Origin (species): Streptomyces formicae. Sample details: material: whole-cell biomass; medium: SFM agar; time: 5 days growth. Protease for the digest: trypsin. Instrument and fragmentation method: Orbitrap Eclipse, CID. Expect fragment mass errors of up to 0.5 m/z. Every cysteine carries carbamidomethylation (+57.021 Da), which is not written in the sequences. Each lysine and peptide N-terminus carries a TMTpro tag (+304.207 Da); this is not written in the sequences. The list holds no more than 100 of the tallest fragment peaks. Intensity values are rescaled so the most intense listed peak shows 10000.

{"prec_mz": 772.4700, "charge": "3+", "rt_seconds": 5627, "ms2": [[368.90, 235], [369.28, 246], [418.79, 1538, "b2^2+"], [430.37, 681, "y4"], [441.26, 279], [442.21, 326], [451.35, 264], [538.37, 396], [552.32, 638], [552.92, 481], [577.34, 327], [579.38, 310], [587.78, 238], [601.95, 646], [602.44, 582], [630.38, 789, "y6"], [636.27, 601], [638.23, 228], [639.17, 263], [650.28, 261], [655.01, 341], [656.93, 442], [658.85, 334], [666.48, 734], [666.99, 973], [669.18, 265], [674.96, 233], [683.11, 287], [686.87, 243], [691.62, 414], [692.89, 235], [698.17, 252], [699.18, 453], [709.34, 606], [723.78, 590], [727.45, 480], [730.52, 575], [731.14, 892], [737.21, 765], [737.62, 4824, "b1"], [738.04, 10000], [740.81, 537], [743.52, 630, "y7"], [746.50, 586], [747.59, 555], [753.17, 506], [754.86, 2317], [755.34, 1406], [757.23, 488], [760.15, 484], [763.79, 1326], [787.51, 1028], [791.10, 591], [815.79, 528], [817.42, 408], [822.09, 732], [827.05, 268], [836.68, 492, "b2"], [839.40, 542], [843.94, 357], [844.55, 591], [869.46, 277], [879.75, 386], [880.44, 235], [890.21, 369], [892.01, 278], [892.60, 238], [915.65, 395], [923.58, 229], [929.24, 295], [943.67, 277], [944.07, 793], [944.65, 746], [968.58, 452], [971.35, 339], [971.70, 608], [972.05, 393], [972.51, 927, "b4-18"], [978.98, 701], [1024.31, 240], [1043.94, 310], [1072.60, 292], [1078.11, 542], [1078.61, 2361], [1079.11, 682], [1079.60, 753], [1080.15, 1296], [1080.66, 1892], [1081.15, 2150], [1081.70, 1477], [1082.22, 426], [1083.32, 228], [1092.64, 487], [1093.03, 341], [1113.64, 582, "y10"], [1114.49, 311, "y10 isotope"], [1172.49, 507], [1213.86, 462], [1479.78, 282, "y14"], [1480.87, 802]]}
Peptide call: KVPGIVEQLIAEAPSR, probability 0.99
Theoretical neutral mass: 2314.3870 Da
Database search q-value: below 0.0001
Taxon: Streptomyces formicae